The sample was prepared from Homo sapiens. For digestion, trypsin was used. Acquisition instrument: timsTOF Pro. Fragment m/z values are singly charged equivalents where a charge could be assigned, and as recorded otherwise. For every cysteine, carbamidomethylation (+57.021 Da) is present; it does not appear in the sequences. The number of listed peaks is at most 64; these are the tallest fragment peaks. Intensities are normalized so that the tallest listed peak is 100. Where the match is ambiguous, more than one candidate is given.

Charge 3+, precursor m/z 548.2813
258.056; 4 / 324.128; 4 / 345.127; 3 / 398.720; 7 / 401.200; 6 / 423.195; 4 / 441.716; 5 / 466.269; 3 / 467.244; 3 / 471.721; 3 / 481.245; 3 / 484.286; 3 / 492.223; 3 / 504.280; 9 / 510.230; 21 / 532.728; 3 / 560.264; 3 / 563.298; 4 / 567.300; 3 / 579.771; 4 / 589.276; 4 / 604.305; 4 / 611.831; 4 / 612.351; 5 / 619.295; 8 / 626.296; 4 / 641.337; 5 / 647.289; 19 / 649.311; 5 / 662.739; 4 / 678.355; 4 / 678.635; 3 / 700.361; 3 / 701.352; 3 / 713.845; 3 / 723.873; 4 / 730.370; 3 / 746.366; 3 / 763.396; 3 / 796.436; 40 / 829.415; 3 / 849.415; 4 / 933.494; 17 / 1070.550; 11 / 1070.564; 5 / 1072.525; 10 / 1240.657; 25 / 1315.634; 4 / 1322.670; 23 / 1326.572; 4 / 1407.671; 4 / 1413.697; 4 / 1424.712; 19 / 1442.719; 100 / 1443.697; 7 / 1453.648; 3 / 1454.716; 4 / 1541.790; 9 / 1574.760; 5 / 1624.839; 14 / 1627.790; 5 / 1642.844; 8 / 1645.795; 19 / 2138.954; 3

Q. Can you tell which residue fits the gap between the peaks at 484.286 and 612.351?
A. With a residue mass of 128.059, glutamine (Q) matches the gap of 128.065.

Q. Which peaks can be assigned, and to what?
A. 398.720 [y7++] | 467.244 [y8++] | 484.286 [y4] | 563.298 [internal-PSQLH] | 611.831 [y11-H2O++] | 612.351 [y5] | 678.355 [y12++] | 796.436 [y7] | 933.494 [y8] | 1070.550 [y9] | 1240.657 [y11] | 1424.712 [y13-H2O] | 1442.719 [y13] | 1541.790 [y14] | 1642.844 [precursor]

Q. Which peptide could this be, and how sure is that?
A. TVSDGLHHPSQLHSK
Estimated probability: 99%
Competing matches: n/a

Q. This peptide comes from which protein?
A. Kinesin-like protein KIF13A (KIF13A, Q9H1H9), residues 1772 to 1786.

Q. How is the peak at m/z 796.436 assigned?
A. The peak at m/z 796.436 comes from y7, that is, the last 7 residues (PSQLHSK), charge 1+.